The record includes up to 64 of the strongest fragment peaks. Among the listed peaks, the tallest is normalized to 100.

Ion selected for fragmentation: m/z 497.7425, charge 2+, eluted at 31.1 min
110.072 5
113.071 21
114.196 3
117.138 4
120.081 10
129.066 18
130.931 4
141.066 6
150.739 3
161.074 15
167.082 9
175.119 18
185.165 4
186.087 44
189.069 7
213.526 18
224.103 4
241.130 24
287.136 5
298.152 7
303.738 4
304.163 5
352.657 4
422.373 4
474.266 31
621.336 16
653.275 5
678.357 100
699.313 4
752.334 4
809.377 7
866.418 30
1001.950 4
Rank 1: GAGMGFGLER
Confidence: 99%
Elemental formula: C42H67N13O13S; Share of listed intensity explained: 67%; Species: Homo sapiens; Specificity: one end was not made by the enzyme
Annotated peaks: immonium F (120.08); b2 (129.07); internal GM-CO (161.07); y1 (175.12); b3 (186.09); internal GM (189.07); y2-NH3 (287.14); y2 (304.16); y4 (474.27); y5 (621.34); y6 (678.36); y8 (866.42)

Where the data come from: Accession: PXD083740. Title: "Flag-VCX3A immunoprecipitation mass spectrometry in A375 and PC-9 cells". Source organism: Homo sapiens. Digest: trypsin. Instrument: Q Exactive HF; fragmentation: HCD.